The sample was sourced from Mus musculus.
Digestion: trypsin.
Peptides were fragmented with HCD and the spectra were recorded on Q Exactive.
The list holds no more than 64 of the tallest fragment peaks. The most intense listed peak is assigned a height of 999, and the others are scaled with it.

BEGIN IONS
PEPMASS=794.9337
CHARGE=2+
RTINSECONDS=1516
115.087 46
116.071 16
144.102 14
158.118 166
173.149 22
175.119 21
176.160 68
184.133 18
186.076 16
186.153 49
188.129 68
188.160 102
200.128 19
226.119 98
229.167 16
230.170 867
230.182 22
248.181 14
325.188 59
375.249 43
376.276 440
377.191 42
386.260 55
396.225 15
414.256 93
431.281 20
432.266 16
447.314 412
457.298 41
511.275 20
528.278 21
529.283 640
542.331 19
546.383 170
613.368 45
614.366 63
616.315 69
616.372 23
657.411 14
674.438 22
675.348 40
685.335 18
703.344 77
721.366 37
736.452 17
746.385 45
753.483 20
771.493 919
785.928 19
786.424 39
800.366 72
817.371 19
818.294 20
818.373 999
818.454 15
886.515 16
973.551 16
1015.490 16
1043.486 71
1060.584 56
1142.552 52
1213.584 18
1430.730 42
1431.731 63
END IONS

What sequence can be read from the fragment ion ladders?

Precursor m/z 794.9337 at 2+ works out to 1587.853 Da neutral mass.

y ions, from the C-terminus, starting at water plus a proton (19.018):
y1 376.276: +357.258 = K(+229.16)
y2 447.314: +71.038 = A
y3 546.383: +99.069 = V
y4 674.438: +128.055 = Q
y5 771.493: +97.055 = P
y6 886.515: +115.022 = D
y7 973.551: +87.036 = S
y8 1060.584: +87.033 = S
Spacing between the final y ion and MH+: 528.28 = a gap, left open

b ladder (N-terminus first), start = proton (1.007):
b2 414.256: +413.249 = a gap (could be P + S, after taking off the terminal +229.16, in either order)
b3 529.283: +115.027 = D
b4 616.315: +87.032 = S
b5 703.344: +87.029 = S
b6 818.373: +115.029 = D
b8 1043.486: +225.113 = a gap (could be P + Q, in either order)
b9 1142.552: +99.066 = V
b10 1213.584: +71.032 = A
The whole peptide (MH+ - H2O) lies 357.27 above the last b ion, matching K(+229.16)

Reading, N- to C-terminus: [413.249]DSSDPQVAK(tmt) (unresolved stretches are given as masses).

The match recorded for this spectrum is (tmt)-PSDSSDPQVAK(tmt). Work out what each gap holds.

413.249 Da is (tmt)-PS, whose residues add up to 413.248.
The whole peptide comes to 1587.851 Da, against 1587.853 measured.

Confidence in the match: high
Fragment matches: 226.12 (internal-PQ), 230.17 (intact tag), 325.19 (internal-PQV), 376.28 (y1), 386.26 (a2), 396.23 (internal-PQVA), 414.26 (b2), 447.31 (y2), 511.28 (b3-H2O), 529.28 (b3), 546.38 (y3), 616.32 (b4), 657.41 (y4-NH3), 674.44 (y4), 675.35 (a5), 685.34 (b5-H2O), 703.34 (b5), 771.49 (y5), 785.93 (parent-H2O(2+)), 786.42 (parent-NH3(2+)), 800.37 (b6-H2O), 818.37 (b6), 886.52 (y6), 973.55 (y7), 1015.49 (a8), 1043.49 (b8), 1060.58 (y8), 1142.55 (b9), 1213.58 (b10)